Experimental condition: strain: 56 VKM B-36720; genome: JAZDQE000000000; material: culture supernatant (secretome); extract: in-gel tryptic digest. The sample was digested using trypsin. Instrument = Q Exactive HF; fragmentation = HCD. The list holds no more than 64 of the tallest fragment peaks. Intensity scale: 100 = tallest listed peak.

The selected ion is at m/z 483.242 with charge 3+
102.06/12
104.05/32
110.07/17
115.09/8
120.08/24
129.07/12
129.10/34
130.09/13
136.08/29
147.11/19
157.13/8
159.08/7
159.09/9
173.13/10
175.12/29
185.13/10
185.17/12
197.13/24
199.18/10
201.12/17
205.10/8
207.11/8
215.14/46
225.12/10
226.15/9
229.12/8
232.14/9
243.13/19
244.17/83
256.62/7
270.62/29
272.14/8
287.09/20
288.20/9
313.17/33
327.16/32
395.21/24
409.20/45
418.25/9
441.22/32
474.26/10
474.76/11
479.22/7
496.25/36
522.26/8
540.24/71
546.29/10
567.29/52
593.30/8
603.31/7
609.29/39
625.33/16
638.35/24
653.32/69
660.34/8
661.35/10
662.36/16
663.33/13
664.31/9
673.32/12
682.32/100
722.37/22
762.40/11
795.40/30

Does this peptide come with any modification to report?
Nope.

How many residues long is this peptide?
Peptide length = 12 residues.

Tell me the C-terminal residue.
It is arginine (R).

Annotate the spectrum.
[(175.12, "y1 +R"), (232.14, "y2 +G"), (395.21, "y3 +Y"), (496.25, "y4 +T"), (567.29, "y5 +A"), (682.32, "y6 +D"), (795.40, "y7 +I"), (272.14, "b2 +DR"), (409.20, "b3 +H"), (205.10, "b3^2"), (540.24, "b4 +M"), (270.62, "b4^2"), (653.32, "b5 +L"), (327.16, "b5^2"), (441.22, "b7^2 +ID"), (664.31, "y6-18"), (625.33, "a5"), (201.12, "int. ID-28"), (229.12, "int. ID"), (104.05, "imm M"), (110.07, "imm H"), (136.08, "imm Y")]

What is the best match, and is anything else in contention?
DRHMLIDATYGR
Assignment confidence: 99%